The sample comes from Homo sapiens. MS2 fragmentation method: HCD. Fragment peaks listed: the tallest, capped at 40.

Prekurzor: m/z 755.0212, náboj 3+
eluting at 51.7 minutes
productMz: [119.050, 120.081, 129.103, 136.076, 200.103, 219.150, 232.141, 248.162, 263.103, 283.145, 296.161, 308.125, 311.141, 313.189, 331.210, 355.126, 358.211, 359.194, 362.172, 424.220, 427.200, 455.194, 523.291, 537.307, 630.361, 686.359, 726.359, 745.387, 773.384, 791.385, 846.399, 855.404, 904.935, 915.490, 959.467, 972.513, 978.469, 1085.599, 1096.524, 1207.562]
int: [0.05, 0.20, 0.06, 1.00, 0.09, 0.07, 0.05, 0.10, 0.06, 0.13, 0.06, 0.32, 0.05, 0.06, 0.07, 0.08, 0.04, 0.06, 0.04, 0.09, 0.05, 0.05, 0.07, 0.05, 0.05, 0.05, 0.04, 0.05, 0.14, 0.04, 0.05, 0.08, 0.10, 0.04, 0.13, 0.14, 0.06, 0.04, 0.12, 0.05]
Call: SGYFVEENLQHWSYFQTK
Certainty: 99%
Not ruled out: none found
Mods: none
Explained intensity: 72%
Protein: ADP-ribosylhydrolase ARH1 (ADPRH, P54922)
Position in protein: 209-226
Taxon: Homo sapiens
Measured neutral mass: 2262.042 Da
Assigned peaks: y2 248.162, y4 523.291, y5 686.359, y6 773.384, y7 959.467, y8 1096.524, y11^2 726.359, y13^2 855.404, y14^2 904.935, y15^2 978.469, b3 308.125, b4 455.194, y1-H2O 129.103, y3-H2O 358.211, y3-NH3 359.194, y9-NH3 1207.562, y13-H2O^2 846.399, a4 427.200, int(YF-CO) 283.145, int(YF) 311.141, imm(F) 120.081, imm(Y) 136.076